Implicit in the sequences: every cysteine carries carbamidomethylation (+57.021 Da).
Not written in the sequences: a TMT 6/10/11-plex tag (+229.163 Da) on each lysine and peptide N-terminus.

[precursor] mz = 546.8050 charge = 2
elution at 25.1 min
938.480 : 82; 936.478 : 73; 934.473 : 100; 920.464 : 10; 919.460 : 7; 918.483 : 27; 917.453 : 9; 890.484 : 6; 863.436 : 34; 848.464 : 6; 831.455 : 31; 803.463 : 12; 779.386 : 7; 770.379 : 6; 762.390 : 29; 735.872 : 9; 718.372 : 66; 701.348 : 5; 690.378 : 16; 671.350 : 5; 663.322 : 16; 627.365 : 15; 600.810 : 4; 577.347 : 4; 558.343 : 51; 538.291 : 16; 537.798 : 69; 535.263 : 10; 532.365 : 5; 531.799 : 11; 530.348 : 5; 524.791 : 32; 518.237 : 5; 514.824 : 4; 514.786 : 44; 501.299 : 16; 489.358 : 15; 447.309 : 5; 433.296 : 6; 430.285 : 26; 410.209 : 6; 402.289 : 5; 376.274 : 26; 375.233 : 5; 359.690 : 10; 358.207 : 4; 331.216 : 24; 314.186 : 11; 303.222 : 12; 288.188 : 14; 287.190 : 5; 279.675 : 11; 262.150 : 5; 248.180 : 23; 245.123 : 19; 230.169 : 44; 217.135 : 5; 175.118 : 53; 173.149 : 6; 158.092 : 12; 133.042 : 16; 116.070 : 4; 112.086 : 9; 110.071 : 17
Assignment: TVQCLSR - 0.99
PTMs: only the fixed ones | Calculated mass: 1091.5960 Da | Precursor mass error: -0.5 ppm | Cleavages seen: 6 of 6 | Protein: Propionyl-CoA carboxylase alpha chain, mitochondrial (PCCA, A0ABI7WMA6) | Precursor neutral mass: 1091.595 Da | Order not shown by the fragments: none
Peak annotations:
537.798: precursor-H2O^2+
718.372: b(4)
175.118: y(1)
558.343: b(3)
230.169: whole tag
831.455: b(5)
762.390: y(6)
918.483: b(6)
430.285: b(2)
331.216: b(1)
245.123: y(2)-NH3
690.378: a(4)
663.322: y(5)
133.042: immonium C(cam)
538.291: precursor-NH3^2+
158.092: y(1)-NH3
303.222: a(1)
803.463: a(5)
535.263: y(4)
112.086: immonium R-NH3
518.237: y(4)-NH3
530.348: a(3)
375.233: y(3)
402.289: a(2)
701.348: b(4)-NH3
262.150: y(2)
358.207: y(3)-NH3

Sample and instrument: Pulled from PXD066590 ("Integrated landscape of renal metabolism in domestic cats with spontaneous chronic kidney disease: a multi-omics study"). In terms of species, the sample is from Felis catus. The sample: material: kidney cortex. The digestion used trypsin. Instrument: Orbitrap Fusion Lumos.